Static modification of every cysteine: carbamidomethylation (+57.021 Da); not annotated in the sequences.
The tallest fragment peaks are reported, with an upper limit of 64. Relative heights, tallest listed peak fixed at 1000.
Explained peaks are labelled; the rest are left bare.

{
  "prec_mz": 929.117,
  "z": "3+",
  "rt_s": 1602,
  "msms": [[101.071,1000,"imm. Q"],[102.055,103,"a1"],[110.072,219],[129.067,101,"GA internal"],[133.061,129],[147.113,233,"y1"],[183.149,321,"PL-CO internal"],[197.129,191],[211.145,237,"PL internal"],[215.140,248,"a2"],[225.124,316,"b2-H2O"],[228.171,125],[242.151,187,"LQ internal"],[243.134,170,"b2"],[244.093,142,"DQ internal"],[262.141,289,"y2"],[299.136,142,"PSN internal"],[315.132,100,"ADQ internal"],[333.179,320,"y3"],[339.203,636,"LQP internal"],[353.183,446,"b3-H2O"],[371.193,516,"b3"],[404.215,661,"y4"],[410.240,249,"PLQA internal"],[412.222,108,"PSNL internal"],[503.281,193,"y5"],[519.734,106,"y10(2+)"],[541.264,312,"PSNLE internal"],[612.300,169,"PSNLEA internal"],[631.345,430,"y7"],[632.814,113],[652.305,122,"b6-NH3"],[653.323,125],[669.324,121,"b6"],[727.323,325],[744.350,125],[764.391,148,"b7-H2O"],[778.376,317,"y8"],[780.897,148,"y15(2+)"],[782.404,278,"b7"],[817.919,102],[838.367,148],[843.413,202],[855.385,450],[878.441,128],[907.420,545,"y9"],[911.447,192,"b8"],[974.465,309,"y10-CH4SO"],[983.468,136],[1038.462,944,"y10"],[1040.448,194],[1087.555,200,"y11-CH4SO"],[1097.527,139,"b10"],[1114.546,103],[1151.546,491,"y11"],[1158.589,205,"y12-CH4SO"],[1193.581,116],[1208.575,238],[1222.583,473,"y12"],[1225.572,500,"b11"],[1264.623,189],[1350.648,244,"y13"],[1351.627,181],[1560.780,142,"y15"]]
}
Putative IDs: {"ELQPSNLEADQPLQAIMEM(ox)GAVAADK": "99%"}
Modifications: oxidation on M19; Formula: C117H193N31O43S2; Bond coverage: 19 of 25; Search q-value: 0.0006; Organism: Homo sapiens; Neutral mass: 2784.329 Da; Residues the ladder does not order: E1-L2, P4-N6, A9-D10, P12-L13, G20-A21

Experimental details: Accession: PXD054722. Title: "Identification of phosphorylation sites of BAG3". The sample under study is from Homo sapiens. Experimental condition: strain: HEK293; material: cells; genotype: BAG3-FLAG + CaMKIIδ(D-S)-Myc overexpression; extract: anti-FLAG immunoprecipitate, BAG3 gel band, trypsin digest. The protease used was trypsin. How were the spectra acquired? On Q Exactive, using HCD.